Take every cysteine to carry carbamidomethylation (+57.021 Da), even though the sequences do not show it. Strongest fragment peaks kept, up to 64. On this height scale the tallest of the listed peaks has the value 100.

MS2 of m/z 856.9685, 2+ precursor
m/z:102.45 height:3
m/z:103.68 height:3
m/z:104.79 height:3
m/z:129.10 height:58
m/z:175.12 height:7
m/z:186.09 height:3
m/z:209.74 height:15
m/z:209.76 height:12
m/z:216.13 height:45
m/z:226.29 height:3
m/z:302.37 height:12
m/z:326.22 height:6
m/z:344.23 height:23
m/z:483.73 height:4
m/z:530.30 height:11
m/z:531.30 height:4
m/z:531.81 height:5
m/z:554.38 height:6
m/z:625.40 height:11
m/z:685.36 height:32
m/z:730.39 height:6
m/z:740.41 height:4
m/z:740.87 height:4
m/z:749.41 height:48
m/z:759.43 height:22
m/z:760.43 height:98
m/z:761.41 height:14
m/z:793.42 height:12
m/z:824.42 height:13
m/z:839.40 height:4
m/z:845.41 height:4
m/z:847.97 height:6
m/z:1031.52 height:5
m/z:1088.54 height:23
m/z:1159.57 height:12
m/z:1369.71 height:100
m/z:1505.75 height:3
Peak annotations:
ion	m/z
y1	175.12
y6	730.39
y7	845.41
y9	1031.52
y10	1088.54
y11	1159.57
y13	1369.71
y13++	685.36
y14++	749.41
b2	216.13
b3	344.23
b5	554.38
b6	625.40
y14-H2O++	740.41
b3-H2O	326.22
b15-NH3++	761.41
precursor-H2O++	847.97
internal NA	186.09
Best hit: SKKPLAGSVDEQNALR (prob. 99%)
Molecular formula: C72H125N23O25 | Calculated mass: 1711.9217 Da | Explained intensity: 55% | Bonds covered: 8 of 15 | From protein: Wee1-like protein kinase (WEE1, P30291) | Residues: 330-345 | Measured neutral mass: 1711.922 Da | Stretches of unproven order: S1-K2, P4-L5, S8-V9, E11-L15

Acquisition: In terms of species, the sample is from Homo sapiens. The digestion used trypsin. Fragmentation was done with HCD.